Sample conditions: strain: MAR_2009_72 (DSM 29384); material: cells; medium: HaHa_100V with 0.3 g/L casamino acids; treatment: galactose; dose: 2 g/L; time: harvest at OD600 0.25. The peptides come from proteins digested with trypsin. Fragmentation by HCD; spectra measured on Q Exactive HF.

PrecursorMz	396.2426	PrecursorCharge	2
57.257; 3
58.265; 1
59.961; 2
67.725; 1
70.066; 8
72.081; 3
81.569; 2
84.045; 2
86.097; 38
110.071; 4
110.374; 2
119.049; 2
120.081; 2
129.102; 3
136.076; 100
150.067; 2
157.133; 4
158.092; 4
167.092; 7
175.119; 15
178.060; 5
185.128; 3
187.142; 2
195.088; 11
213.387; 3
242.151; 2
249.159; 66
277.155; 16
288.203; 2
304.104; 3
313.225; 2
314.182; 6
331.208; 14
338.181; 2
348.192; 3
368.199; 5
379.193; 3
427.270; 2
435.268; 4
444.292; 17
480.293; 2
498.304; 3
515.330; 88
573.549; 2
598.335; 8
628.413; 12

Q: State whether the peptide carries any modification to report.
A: Modifications to report: none.

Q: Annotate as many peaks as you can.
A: 72.081: imm. V | 86.097: imm. L/I | 136.076: imm. Y | 157.133: int(LA-28) | 158.092: y1-17 | 175.119: y1 | 185.128: int(LA) | 242.151: int(ALG) | 249.159: a2 | 277.155: b2 | 314.182: y3-17 | 331.208: y3 | 348.192: b3 | 427.270: y4-17 | 444.292: y4 | 498.304: y5-17 | 515.330: y5 | 628.413: y6

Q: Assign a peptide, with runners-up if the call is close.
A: YLALGVR
Confidence: firm, 99%

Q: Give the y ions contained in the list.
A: y1, y3, y4, y5 and y6.